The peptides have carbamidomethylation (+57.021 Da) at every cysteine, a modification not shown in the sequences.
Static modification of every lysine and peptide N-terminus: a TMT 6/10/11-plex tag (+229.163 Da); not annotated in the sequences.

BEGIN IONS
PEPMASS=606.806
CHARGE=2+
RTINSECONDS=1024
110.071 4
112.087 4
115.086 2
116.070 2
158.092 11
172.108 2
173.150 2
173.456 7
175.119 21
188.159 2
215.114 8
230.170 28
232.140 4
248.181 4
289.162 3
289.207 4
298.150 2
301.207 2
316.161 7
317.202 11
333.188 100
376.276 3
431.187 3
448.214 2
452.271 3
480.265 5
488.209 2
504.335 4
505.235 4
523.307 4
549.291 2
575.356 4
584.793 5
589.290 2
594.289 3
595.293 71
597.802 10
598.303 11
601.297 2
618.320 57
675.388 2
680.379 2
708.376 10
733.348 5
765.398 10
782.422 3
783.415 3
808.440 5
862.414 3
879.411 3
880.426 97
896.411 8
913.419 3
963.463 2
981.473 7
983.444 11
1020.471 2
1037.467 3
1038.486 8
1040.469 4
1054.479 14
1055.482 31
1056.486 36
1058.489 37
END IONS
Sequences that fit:
1) SYDLGDTGR (0.99)
Modified residues: only the fixed ones; Elemental formula: C48[13C]4H82N13[15N]O19; Calculated mass: 1211.5985 Da; Bonds covered: 8 of 8; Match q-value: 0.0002; Source protein: EF-hand calcium-binding domain-containing protein 6 (EFCAB6, Q5THR3); Protein positions: 515-523; Taxon: Homo sapiens; Measured neutral mass: 1211.597 Da; Stretches of unproven order: none
Ion assignments: 112.087 -> imm R-NH3, 158.092 -> y1-NH3, 175.119 -> y1, 215.114 -> y2-NH3, 230.170 -> cleaved tag, 232.140 -> y2, 289.207 -> a1, 316.161 -> y3-NH3, 317.202 -> b1, 333.188 -> y3, 431.187 -> y4-NH3, 448.214 -> y4, 452.271 -> a2, 480.265 -> b2, 488.209 -> y5-NH3, 505.235 -> y5, 595.293 -> b3, 597.802 -> prec-H2O^2, 598.303 -> prec-H2O^2 isotope, 601.297 -> y6-NH3, 618.320 -> y6, 680.379 -> a4, 708.376 -> b4, 733.348 -> y7, 765.398 -> b5, 862.414 -> b6-H2O, 880.426 -> b6, 896.411 -> y8, 963.463 -> b7-H2O, 981.473 -> b7, 1038.486 -> b8

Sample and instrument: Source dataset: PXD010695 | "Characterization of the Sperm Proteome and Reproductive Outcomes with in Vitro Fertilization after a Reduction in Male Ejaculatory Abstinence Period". Taxonomy: Homo sapiens. For digestion, trypsin was used. Spectra from Orbitrap Fusion, fragmentation method HCD.